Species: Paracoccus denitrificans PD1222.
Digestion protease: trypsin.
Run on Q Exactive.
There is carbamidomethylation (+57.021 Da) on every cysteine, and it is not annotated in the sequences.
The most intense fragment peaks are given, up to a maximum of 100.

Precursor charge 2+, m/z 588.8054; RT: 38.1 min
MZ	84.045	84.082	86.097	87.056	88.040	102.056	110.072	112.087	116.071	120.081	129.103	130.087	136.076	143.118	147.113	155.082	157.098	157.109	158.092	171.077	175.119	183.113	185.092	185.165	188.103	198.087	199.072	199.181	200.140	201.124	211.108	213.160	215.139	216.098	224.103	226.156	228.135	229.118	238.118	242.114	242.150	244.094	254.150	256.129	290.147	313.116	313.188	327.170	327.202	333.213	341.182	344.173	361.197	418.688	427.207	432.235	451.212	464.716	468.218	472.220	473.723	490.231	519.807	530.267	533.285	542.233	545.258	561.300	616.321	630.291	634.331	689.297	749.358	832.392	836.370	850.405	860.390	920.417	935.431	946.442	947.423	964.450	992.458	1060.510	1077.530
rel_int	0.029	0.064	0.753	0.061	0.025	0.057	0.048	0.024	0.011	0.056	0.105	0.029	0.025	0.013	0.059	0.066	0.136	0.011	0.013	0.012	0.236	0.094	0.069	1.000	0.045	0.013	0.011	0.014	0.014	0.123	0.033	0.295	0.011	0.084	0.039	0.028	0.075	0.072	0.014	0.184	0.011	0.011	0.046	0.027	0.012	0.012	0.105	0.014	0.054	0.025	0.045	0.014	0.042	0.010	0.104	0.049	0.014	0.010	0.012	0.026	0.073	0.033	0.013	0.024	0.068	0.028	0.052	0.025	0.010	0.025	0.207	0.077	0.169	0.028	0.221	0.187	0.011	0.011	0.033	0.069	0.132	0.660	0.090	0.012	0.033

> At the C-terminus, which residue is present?
Arginine (R).

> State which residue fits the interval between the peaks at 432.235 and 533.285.
Subtraction gives 101.050, which matches the residue mass of threonine (T) (101.048).

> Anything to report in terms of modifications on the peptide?
No, none.

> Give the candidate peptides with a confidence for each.
VINTDTTAWR, confident, 99%

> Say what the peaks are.
175.119 y1; 361.197 y2; 432.235 y3; 533.285 y4; 634.331 y5; 749.358 y6; 850.405 y7; 964.450 y8; 1077.530 y9; 213.160 b2; 327.202 b3; 157.109 y1-H2O; 158.092 y1-NH3; 344.173 y2-NH3; 616.321 y5-H2O; 832.392 y7-H2O; 946.442 y8-H2O; 947.423 y8-NH3; 473.723 y8-H2O^2; 1060.510 y9-NH3; 530.267 y9-H2O^2; 185.165 a2; 188.103 internal NT-CO; 198.087 internal NT-H2O; 200.140 internal IN-CO; 216.098 internal NT; 228.135 internal IN; 86.097 immonium L/I; 87.056 immonium N; 88.040 immonium D; 112.087 immonium R-NH3
Likely interfering peptide: SPGVFFDHDR (2+, m/z 588.78): 185.092 b2; 242.114 b3; 290.147 y2; 341.182 b4; 427.207 y3; 542.233 y4; 689.297 y5; 836.370 y6; 935.431 y7; 992.458 y8